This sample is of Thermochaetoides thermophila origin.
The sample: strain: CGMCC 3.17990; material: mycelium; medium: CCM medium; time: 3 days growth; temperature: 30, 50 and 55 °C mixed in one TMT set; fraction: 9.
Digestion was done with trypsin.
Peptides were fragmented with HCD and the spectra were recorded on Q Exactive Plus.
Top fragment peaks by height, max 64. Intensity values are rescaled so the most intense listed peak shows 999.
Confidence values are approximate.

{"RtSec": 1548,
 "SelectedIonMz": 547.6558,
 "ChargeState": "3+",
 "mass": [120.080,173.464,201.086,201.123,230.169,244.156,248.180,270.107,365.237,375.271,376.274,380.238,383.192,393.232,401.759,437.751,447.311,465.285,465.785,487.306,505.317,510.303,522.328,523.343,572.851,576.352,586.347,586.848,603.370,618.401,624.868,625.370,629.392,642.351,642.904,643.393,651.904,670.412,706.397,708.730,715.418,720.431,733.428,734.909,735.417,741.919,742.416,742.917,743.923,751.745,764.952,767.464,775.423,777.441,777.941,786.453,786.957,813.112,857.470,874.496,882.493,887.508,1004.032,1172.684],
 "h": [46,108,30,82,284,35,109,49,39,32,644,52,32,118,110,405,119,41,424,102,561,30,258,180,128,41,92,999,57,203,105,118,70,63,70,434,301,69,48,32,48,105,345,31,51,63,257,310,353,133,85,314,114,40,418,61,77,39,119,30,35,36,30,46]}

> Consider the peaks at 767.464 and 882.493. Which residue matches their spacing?
It works out to 115.029, which fits aspartate (D) (residue mass 115.027).

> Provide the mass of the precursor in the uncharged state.
First m/z − 1.00728, then × 3: 1639.946 Da.

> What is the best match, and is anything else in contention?
(tmt)-YPIRDPFFK(tmt)
Est. probability: 0.99

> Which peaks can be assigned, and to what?
376.274	y1
523.343	y2
670.412	y3
767.464	y4
882.493	y5
624.868	y8^2+
393.232	b1
603.370	b3
380.238	b4^2+
874.496	b5
437.751	b5^2+
857.470	b5-NH3
365.237	a1
120.080	immonium F
230.169	cleaved tag
625.370	y8^2+ iso1

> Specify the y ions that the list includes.
y1, y2, y3, y4, y5 and y8.

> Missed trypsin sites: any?
missed=1; after R4.

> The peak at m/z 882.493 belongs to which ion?
m/z 882.493 is y5: the last 5 residues (DPFFK), charge 1+.

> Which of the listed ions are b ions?
b1, b3, b4 and b5.